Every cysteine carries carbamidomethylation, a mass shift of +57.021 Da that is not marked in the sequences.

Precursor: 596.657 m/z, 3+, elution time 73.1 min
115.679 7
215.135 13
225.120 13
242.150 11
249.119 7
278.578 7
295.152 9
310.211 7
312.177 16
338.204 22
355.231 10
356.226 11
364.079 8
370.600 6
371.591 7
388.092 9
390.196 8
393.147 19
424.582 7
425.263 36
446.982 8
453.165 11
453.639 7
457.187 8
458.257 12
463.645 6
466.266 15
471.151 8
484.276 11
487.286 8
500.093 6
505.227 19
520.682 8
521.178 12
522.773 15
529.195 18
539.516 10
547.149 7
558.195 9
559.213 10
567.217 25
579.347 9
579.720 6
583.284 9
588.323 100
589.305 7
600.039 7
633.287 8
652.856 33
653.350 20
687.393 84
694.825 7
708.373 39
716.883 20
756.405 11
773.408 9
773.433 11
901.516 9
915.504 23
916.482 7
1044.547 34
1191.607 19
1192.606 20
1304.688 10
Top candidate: ELLQLFEDLVYLHR (prob. 99%)
Modified residues: none; Chemical formula: C84H130N20O23; Theoretical neutral mass: 1786.9618 Da; Backbone bonds with an ion: 10 of 13; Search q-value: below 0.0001; Order taken from the database: E1-L2, D8-L9, H13-R14
Interpreted peaks: 312.177 -> y2 | 425.263 -> y3 | 588.323 -> y4 | 687.393 -> y5 | 915.504 -> y7 | 458.257 -> y7++ | 1044.547 -> y8 | 522.773 -> y8++ | 1191.607 -> y9 | 1304.688 -> y10 | 652.856 -> y10++ | 716.883 -> y11++ | 773.433 -> y12++ | 484.276 -> b4 | 295.152 -> y2-NH3 | 708.373 -> y11-NH3++ | 225.120 -> b2-H2O | 338.204 -> b3-H2O | 466.266 -> b4-H2O | 579.347 -> b5-H2O | 215.135 -> a2 | 242.150 -> LQ internal | 355.231 -> LLQ internal | 505.227 -> LFED internal | 1192.606 -> y9 M+1

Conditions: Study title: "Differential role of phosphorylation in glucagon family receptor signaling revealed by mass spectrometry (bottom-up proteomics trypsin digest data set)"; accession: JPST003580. organism=Homo sapiens. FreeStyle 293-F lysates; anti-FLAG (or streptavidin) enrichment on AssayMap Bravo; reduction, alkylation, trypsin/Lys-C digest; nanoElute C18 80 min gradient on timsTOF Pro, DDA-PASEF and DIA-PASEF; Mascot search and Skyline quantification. Sample details: strain: FreeStyle 293-F; material: cells; treatment: vehicle (DMSO); time: 10 min. Digestion enzyme: trypsin.